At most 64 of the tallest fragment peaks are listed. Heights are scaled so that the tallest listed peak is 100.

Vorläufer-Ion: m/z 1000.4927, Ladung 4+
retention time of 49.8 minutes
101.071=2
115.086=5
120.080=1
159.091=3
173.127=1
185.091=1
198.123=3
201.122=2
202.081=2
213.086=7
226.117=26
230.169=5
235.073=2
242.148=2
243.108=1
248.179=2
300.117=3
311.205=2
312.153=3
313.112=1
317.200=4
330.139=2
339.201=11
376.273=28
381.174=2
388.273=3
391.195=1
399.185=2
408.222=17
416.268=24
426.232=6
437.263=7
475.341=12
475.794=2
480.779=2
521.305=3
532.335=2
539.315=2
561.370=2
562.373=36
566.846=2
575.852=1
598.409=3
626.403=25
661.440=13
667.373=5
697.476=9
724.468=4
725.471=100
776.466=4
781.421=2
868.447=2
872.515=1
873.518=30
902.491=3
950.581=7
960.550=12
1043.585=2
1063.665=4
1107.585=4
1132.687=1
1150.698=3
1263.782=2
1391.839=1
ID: [+229.1629]-SVPLVPQLSLQNS[+79.9663]QTSNANDWSSEM[+15.9949]SPDVSVK[+229.1629]
Confidence in the match: 0.30
Other candidates: [+229.1629]-SVPLVPQLSLQNSQTSNANDWS[+79.9663]SEM[+15.9949]SPDVSVK[+229.1629] 0.20; [+229.1629]-SVPLVPQLSLQNSQTS[+79.9663]NANDWSSEM[+15.9949]SPDVSVK[+229.1629] 0.20; [+229.1629]-SVPLVPQLSLQNSQTSNANDWSS[+79.9663]EM[+15.9949]SPDVSVK[+229.1629] 0.15
Same sequence; the site is what is uncertain.
From protein: Vitellogenin 6 precursor (vtg6, A0A8M1NG90); Protein positions: 941-972; Organism: Danio rerio
Identified fragments (first sequence): y1 at 376.27 | y2 at 475.34 | y3 at 562.37 | y4 at 661.44 | y5 at 776.47 | y6 at 873.52 | y6^2 at 437.26 | y7 at 960.55 | y7^2 at 480.78 | y8 at 1107.59 | b1 at 317.20 | b2 at 416.27 | b4 at 626.40 | b5 at 725.47 | b7 at 950.58 | b8 at 1063.67 | b9 at 1150.70 | b10 at 1263.78 | b11 at 1391.84 | y8-CH4SO at 1043.59 | b9-H2O at 1132.69 | a2 at 388.27 | a4 at 598.41 | a5 at 697.48 | int. LS-CO at 173.13 | int. SP at 185.09 | int. PQ-CO at 198.12 | int. LS at 201.12 | int. SN at 202.08 | int. PD at 213.09 | int. PQ at 226.12 | int. M[+15.9949]S at 235.07 | int. QL at 242.15 | int. QN at 243.11 | int. SPD at 300.12 | int. PDV at 312.15 | int. PQL at 339.20 | int. SPDV at 399.19 | int. PQLS at 426.23 | int. PQLSL at 539.32 | int. PQLSLQ at 667.37 | imm. Q at 101.07 | imm. W at 159.09 | cleaved tag at 230.17

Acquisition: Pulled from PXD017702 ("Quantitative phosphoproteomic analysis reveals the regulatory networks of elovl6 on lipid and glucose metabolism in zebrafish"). Sample: Danio rerio. Experimental condition: material: liver; extract: IMAC phosphopeptide enrichment; tmt mix: wild type and elovl6 knockout livers. enzyme=trypsin. Data were collected with HCD fragmentation on Q Exactive Plus.